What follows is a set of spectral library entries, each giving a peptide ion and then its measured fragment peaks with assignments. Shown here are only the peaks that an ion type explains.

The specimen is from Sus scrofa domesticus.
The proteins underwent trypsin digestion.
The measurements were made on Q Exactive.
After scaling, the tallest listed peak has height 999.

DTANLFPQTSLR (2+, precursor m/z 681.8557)
120.081 228 immonium F
175.119 182 y1
189.087 114 a2
199.071 252 b2-H2O
217.081 210 b2
270.107 139 b3-H2O
299.172 64 internal ANL
402.162 84 b4
515.244 110 b5
701.393 999 y6
848.460 538 y7
961.548 131 y8
1075.591 117 y9
Confidence in the match: firm